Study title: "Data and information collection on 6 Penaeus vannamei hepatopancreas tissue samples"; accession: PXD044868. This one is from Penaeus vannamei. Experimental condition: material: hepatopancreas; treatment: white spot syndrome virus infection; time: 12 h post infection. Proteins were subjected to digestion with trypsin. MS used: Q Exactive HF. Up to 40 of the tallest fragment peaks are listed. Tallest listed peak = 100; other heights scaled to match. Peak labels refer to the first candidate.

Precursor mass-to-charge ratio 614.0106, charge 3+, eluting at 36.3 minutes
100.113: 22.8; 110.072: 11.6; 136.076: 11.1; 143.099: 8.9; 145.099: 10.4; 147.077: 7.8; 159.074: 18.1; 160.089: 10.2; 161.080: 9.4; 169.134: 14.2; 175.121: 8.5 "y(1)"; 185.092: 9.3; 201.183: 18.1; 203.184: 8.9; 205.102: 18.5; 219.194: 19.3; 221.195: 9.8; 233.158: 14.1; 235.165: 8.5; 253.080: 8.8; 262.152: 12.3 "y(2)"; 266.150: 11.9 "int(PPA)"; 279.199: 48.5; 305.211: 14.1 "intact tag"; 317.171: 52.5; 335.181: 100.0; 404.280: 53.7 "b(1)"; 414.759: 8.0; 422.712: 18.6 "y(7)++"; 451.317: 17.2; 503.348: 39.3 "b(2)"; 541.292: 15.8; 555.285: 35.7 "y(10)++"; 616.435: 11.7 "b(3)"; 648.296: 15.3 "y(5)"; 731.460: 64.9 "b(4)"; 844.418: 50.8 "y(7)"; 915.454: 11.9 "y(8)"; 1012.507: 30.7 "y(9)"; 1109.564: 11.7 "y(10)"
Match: [iTRAQ8plex]-VVIDPPAPVQEESR
Reliability: 0.99
Modifications: an iTRAQ 8-plex tag on the N-terminus; Chemical formula: C74[13C]7H134N21[15N]O26; Theoretical neutral mass: 1839.0045 Da; Mass error: +3.0 ppm; Bonds covered: 10 of 13; Protein match: Putative connectin-like (C7M84_010116, A0A3R7SR67); Species: Penaeus vannamei